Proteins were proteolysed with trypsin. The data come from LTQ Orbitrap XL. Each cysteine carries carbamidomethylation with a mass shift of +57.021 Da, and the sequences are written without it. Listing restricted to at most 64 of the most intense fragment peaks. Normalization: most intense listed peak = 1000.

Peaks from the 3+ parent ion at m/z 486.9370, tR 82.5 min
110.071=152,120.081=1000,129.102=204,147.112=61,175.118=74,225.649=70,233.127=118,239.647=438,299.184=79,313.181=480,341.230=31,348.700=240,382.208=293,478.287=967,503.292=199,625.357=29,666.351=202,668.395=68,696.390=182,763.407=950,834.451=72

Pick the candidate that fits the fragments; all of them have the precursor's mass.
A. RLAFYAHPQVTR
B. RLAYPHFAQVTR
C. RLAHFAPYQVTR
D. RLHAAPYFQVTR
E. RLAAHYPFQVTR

Choice C, RLAHFAPYQVTR.

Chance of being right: 99%
Fragment assignments:
* 175.118 = y1+
* 503.292 = y4+
* 666.351 = y5+
* 763.407 = y6+
* 382.208 = y6++
* 834.451 = y7+
* 341.230 = b3+
* 478.287 = b4+
* 239.647 = b4++
* 625.357 = b5+
* 313.181 = b5++
* 696.390 = b6+
* 348.700 = b6++
* 668.395 = a6+
* 110.071 = immonium H
* 120.081 = immonium F